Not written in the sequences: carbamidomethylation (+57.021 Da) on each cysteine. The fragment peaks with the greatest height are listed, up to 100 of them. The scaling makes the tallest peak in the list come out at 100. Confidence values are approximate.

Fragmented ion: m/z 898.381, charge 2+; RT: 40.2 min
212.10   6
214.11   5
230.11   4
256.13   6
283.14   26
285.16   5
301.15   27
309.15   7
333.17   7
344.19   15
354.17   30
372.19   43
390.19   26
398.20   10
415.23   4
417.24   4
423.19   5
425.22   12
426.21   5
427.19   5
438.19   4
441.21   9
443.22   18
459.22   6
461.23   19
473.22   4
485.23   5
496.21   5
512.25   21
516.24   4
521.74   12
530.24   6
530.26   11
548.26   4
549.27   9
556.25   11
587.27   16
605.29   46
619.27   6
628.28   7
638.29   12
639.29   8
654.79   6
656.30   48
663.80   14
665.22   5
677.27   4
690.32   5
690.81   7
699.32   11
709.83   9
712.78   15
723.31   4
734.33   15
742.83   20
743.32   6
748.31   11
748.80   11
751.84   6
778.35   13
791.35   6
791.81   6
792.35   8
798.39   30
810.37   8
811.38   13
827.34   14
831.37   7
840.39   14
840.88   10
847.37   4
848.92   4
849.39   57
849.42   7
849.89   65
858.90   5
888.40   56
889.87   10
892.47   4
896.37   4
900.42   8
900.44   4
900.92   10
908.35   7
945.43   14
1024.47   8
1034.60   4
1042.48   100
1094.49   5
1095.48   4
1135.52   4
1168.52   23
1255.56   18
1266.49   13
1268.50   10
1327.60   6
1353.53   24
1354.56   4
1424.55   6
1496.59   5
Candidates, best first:
1) AAASAASGS[Phospho]PGPGEGSAGGEK | 99%
Mods: phosphorylation on S9 | Chemical formula: C68H111N22O33P | Explained intensity: 73% | Backbone bonds with an ion: 17 of 20 | Protein match: Transcription intermediary factor 1-beta (TRIM28, Q13263) | Position in protein: 11-31 | Species: Homo sapiens | Observed mass: 1794.747 Da | Order not shown by the fragments: G19-K21
Peaks accounted for: 333.17 y3, 390.19 y4, 461.23 y5, 548.26 y6, 605.29 y7, 734.33 y8, 791.35 y9, 888.40 y10, 945.43 y11, 473.22 y11++, 1042.48 y12, 521.74 y12++, 1266.49 y14, 1353.53 y15, 677.27 y15++, 1424.55 y16, 712.78 y16++, 748.31 y17++, 791.81 y18++, 827.34 y19++, 214.11 b3, 301.15 b4, 372.19 b5, 443.22 b6, 530.26 b7, 587.27 b8, 908.35 b11, 1024.47 y12-H2O, 556.25 y13-H3PO4++, 1168.52 y14-H3PO4, 1255.56 y15-H3PO4, 628.28 y15-H3PO4++, 663.80 y16-H3PO4++, 699.32 y17-H3PO4++, 742.83 y18-H3PO4++, 778.35 y19-H3PO4++, 283.14 b4-H2O, 354.17 b5-H2O, 425.22 b6-H2O, 512.25 b7-H2O, 656.30 b9-H3PO4, 810.37 b11-H3PO4, 344.19 a5, 849.39 p-H3PO4++, 889.87 p-NH3++, 212.10 internal GPG, 309.15 internal PGPG, 849.89 p-H3PO4++ iso1

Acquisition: The sample was prepared from Homo sapiens. The proteins underwent trypsin digestion. Source instrument: autoflex.